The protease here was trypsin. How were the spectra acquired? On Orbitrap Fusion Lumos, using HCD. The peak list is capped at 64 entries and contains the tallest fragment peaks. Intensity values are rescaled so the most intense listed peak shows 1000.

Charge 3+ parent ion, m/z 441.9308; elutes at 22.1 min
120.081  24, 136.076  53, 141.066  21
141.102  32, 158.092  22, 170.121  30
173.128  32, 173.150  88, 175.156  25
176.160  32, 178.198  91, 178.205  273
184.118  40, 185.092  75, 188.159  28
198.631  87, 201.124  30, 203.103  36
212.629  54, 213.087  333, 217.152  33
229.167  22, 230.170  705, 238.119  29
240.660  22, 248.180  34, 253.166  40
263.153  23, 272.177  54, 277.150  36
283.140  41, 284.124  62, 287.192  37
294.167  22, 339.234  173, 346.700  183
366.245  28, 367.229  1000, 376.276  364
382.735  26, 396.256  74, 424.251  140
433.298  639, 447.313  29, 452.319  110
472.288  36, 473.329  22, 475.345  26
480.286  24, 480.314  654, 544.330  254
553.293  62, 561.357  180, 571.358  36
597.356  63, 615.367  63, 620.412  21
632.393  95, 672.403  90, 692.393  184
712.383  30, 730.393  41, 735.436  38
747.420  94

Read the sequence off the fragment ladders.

The precursor's neutral mass is 1322.771 Da, given m/z 441.9308 and charge 3+.

Beginning at water plus a proton (19.018), read the y ions from the C-terminus:
y1 376.276: +357.258 = K(+229.16)
y2 433.298: +57.022 = G
y3 561.357: +128.059 = Q
y4 632.393: +71.036 = A
y5 747.420: +115.027 = D
Taking the last y ion from MH+ leaves 576.36 = an unresolved gap

The b ladder begins at 1.007 (a proton) and is read from the N-terminus:
b1 367.229: +366.222 = H with the terminal +229.16
b2 480.314: +113.085 = L/I
b4 692.393: +212.079 = a gap (could be D + P, in either order)

Across the two ladders, b 480.314 to the complement of y 747.420: 97.05 = P

(tmt)-HLPDAQGK(tmt) is the matched peptide, and its calculated mass is 1322.771 Da. Note that the steps do not separate L from I.

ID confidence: very high
Peak labels: 367.229 = b1; 230.170 = cleaved tag; 480.314 = b2; 433.298 = y2; 376.276 = y1; 213.087 = internal-PD; 544.330 = y3-NH3; 692.393 = b4; 346.700 = b4 2+; 561.357 = y3; 339.234 = a1; 452.319 = a2; 632.393 = y4; 747.420 = y5; 185.092 = internal-PD-CO; 615.367 = y4-NH3; 284.124 = internal-PDA; 730.393 = y5-NH3; 184.118 = b1 2+; 217.152 = y2 2+; 240.660 = b2 2+